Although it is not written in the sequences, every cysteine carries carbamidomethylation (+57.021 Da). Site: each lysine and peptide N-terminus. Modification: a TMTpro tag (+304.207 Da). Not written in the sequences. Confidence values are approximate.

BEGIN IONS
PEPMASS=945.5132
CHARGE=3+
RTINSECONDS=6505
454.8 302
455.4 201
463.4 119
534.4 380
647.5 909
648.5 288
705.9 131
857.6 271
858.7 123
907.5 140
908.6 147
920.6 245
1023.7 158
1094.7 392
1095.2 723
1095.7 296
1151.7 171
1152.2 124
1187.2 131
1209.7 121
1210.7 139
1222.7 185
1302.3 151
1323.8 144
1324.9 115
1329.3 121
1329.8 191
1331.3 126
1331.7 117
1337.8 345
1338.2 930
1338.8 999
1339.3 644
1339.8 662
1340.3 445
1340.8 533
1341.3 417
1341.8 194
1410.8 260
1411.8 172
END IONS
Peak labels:
y5++: 454.8
b2: 463.4
b3: 534.4
b4: 647.5
b4 iso1: 648.5
y9++: 705.9
b6: 857.6
b6 iso1: 858.7
y5: 908.6
y6: 1023.7
y16++: 1094.7
y7: 1209.7
y8: 1323.8
y8 iso1: 1324.9
y9: 1410.8
y9 iso1: 1411.8
Sequences that fit:
1. SAALPIFSSFVSNWDEATKR: 90%
Monoisotopic mass: 2833.5260 Da
Precursor mass error: -2.9 ppm
Explained intensity: 33%
Bonds covered: 9 of 19
Source protein: Ribosomal L1 domain-containing protein 1 (RSL1D1, O76021)
Location: 258-277
Precursor neutral mass: 2833.518 Da
Stretches of unproven order: S1-A2, P5-I6, F7-V11, E16-R20

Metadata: The sample is from Homo sapiens. Conditions of this sample: material: cultured cells; extract: OOPS interface (RNA-bound proteins); mixed conditions: mesothelioma patient-derived cell lines 7T, 8T, 13T and healthy primary control cells. Proteolytic enzyme: trypsin. Acquisition: CID on Orbitrap Fusion Lumos. Expect fragment mass errors of up to 0.5 m/z.